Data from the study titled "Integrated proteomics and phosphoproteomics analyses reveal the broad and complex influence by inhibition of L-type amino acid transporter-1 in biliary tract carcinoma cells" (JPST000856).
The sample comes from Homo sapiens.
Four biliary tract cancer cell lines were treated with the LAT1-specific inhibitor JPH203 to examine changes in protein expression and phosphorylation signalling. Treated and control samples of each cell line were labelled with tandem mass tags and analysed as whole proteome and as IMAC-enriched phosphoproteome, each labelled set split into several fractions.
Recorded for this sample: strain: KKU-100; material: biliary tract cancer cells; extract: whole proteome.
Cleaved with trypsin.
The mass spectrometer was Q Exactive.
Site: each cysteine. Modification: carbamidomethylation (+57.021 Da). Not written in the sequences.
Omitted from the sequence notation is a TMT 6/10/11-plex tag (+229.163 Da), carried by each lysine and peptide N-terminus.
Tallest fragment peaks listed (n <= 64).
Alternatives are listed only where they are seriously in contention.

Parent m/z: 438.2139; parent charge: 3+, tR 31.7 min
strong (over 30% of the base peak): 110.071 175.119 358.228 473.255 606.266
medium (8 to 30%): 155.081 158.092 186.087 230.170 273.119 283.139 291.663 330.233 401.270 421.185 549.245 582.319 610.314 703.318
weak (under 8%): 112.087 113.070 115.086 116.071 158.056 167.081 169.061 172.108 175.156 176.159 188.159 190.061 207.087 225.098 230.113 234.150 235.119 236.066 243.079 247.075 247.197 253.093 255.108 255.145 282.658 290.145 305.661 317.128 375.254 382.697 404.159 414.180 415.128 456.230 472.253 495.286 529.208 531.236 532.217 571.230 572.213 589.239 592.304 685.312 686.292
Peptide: QDHPGQMDR (prob. 0.99)
Elemental formula: C50[13C]4H86N17[15N]O18S
Precursor mass error: +0.5 ppm
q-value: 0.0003
Observed mass: 1311.620 Da
Order not fixed by the main ion series: none
Explained peaks: 473.26: b2, 110.07: immonium H, 606.27: y5, 175.12: y1, 358.23: b1, 230.17: intact tag, 703.32: y6, 186.09: int GQ, 610.31: b3, 330.23: a1, 582.32: a3, 283.14: int PGQ, 273.12: y2-17, 549.25: y4, 155.08: int PG, 158.09: y1-17, 421.19: y3, 589.24: y5-17, 404.16: y3-17, 112.09: immonium R-17, 532.22: y4-17, 225.10: int DH-28, 305.66: b3^2+, 592.30: b3-18, 686.29: y6-17, 290.15: y2, 247.08: int MD, 529.21: int PGQMD, 253.09: int DH, 456.23: b2-17, 414.18: int PGQM, 382.70: b5^2+, 235.12: int HP, 317.13: int GQM, 531.24: y4-18, 685.31: y6-18